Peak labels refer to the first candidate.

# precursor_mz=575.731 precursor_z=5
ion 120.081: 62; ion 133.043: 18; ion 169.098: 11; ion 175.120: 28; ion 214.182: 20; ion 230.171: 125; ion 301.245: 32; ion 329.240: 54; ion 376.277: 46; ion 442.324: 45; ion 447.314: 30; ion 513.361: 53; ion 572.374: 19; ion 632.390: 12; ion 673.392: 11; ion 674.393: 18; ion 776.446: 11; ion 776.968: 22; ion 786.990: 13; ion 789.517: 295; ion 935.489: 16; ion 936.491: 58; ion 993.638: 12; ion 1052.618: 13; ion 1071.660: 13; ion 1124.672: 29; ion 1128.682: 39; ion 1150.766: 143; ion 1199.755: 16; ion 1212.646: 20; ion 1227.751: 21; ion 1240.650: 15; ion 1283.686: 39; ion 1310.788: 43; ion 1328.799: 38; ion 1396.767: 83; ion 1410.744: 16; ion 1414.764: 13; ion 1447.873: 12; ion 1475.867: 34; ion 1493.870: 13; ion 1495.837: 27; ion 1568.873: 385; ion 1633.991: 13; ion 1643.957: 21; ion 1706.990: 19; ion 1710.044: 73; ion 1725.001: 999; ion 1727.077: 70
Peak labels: F immonium (120.08); whole tag (230.17); y1 (376.28); y2 (447.31); b5 (1071.66); b6 (1128.68); a7 (1199.76); b7 (1227.75); b8-H2O (1310.79); b8 (1328.80); a9 (1447.87); b9 (1475.87); b11 (1643.96)
Suggested sequence: (+229.16)-NLK(+229.16)EQGVTFPAIGSQAAEQAK(+229.16), probability 90%
Mods: a TMT 6/10/11-plex tag on the N-terminus, a TMT 6/10/11-plex tag on K3 and a TMT 6/10/11-plex tag on K21 | Elemental formula: C119[13C]12H215N30[15N]3O38 | Intensity explained: 16% | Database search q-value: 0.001 | Source protein: Signal transducing adapter molecule 1 (STAM, Q92783) | Taxon: Homo sapiens | Order not fixed by the main ion series: N1-Q5, P10-A11, I12-Q19

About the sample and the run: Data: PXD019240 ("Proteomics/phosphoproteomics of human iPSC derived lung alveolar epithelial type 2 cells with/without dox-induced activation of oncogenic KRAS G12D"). Organism: Homo sapiens. Sample details: strain: iPSC line with NKX2-1 GFP and SFTPC tdTomato reporters; material: iPSC-derived alveolar epithelial type 2 cells; genotype: doxycycline-inducible KRAS G12D in AAVS1; extract: whole proteome; tmt mix: doxycycline vs vehicle. Digestion enzyme: trypsin. Recorded on Q Exactive HF-X. Where isotope peaks gave a fragment's charge, it was converted to its singly charged m/z.